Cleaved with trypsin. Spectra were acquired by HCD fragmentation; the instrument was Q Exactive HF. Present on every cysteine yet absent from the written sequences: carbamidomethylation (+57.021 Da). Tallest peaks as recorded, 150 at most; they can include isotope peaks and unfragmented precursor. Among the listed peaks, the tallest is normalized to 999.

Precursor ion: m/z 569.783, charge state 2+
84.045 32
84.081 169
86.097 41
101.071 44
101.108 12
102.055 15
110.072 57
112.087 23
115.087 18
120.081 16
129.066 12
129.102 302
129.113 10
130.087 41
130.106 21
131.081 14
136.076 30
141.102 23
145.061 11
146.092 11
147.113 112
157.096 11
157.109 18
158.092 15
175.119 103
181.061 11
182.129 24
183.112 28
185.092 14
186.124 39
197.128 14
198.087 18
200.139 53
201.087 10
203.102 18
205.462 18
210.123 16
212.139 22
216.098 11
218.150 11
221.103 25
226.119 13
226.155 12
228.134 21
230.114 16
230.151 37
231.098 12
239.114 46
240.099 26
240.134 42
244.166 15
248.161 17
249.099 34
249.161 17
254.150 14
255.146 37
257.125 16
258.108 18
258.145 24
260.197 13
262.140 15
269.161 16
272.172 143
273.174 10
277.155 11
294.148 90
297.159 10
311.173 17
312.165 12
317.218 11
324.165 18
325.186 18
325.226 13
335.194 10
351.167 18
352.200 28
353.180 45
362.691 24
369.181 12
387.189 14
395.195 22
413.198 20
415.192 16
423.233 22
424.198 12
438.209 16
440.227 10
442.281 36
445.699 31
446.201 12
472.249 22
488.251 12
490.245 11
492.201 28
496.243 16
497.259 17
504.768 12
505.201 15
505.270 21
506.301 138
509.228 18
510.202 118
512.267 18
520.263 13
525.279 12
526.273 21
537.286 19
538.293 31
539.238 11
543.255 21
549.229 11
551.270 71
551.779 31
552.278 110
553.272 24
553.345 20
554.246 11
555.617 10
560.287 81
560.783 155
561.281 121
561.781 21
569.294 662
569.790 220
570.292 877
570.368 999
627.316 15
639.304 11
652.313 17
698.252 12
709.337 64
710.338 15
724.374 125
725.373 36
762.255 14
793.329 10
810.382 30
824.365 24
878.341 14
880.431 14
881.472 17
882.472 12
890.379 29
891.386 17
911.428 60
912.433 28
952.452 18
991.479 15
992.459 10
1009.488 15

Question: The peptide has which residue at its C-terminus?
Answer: Lysine, symbol K.

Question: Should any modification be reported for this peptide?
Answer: The answer is no.

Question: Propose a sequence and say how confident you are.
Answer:
#1 QVTTGSETSTK (almost certain, 99%)

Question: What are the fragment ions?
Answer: immonium E-H2O (84.05) | immonium K-NH3 (84.08) | a1 (101.07) | immonium K (101.11) | immonium E (102.06) | y1-H2O (129.10) | y1-NH3 (130.09) | y1-H2O M+1 (130.11) | y1 (147.11) | a2 (200.14) | b2-H2O (210.12) | b2 (228.13) | y2-H2O (230.15) | y2 (248.16) | b3-H2O (311.17) | y3 (335.19) | b4-NH3 (413.20) | parent-H2O++ (560.78) | parent-H2O++ M+1 (561.28) | parent-H2O++ M+2 (561.78) | y6 (652.31) | y7 (709.34) | y7 M+1 (710.34) | y8 (810.38) | y9 (911.43) | y9 M+1 (912.43) | b10 (992.46)